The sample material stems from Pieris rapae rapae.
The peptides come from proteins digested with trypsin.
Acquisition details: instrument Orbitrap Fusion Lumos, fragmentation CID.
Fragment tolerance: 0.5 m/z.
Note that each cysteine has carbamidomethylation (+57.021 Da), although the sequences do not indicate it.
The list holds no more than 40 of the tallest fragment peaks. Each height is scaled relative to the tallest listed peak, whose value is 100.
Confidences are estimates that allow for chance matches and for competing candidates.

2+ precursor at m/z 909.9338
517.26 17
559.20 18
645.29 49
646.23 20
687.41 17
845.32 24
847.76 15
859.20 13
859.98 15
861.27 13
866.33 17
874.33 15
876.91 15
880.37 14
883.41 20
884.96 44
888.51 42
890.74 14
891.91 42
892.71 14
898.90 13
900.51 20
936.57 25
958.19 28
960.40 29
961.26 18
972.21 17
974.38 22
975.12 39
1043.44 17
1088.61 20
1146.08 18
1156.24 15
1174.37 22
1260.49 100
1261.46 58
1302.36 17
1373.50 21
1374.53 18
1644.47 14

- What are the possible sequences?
  GSDWLGDQDSIQQLTR
Probability: 99%

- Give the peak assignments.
  517.26: y4; 559.20: b5; 645.29: y5; 646.23: y5 isotope; 687.41: y12++; 845.32: y7; 859.20: b8; 960.40: y8; 961.26: y8 isotope; 974.38: b9; 1088.61: y9; 1174.37: b11; 1260.49: y11; 1261.46: y11 isotope; 1302.36: b12; 1373.50: y12; 1374.53: y12 isotope